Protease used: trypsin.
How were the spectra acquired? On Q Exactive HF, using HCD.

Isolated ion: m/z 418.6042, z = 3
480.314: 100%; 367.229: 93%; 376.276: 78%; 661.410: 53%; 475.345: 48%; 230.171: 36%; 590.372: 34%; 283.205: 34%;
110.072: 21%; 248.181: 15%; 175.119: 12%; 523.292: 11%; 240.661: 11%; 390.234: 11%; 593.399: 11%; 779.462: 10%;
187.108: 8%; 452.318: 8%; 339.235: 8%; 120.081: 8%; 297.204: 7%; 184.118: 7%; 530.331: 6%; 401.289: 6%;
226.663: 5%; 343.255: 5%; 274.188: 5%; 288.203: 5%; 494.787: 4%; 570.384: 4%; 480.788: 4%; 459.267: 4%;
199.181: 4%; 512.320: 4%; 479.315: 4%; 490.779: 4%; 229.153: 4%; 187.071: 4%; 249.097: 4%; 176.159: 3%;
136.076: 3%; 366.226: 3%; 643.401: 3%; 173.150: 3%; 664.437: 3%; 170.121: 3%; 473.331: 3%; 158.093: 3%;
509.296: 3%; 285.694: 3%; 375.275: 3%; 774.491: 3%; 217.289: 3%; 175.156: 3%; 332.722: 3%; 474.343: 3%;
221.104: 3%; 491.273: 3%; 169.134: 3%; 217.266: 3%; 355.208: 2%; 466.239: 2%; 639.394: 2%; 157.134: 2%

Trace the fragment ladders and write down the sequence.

Precursor record: m/z 418.6042 | charge 3+ | neutral mass 1252.791 Da.

Reading from the C-terminal end, the y series starts at water plus a proton (19.018):
y1 376.276: +357.258 = K(+229.16)
y2 475.345: +99.069 = V
y3 590.372: +115.027 = D
y4 661.410: +71.038 = A
y5 774.491: +113.081 = L/I
Last y ion to whole peptide (MH+): 479.31 = a gap (could be H + L/I, after taking off the terminal +229.16, in either order)

b series, read from the N-terminus, beginning at a proton (1.007):
b1 367.229: +366.222 = H with the terminal +229.16
b2 480.314: +113.085 = L/I
b3 593.399: +113.085 = L/I
b4 664.437: +71.038 = A
b5 779.462: +115.025 = D
The whole peptide (MH+ - H2O) lies 456.33 above the last b ion, matching a gap (could be K(+229.16) + V, in either order)

This spectrum was matched to [TMT6plex]-HLIADVK[TMT6plex], which has a computed mass of 1252.791 Da. These steps cannot tell L from I.

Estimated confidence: 99%
Assigned peaks: y1 at 376.276, y2 at 475.345, y3 at 590.372, y4 at 661.410, y5 at 774.491, b1 at 367.229, b1 2+ at 184.118, b2 at 480.314, b2 2+ at 240.661, b3 at 593.399, b3 2+ at 297.204, b4 at 664.437, b4 2+ at 332.722, b5 at 779.462, b5 2+ at 390.234, y4-H2O at 643.401, a1 at 339.235, a2 at 452.318, AD internal at 187.071, imm(H) at 110.072, cleaved tag at 230.171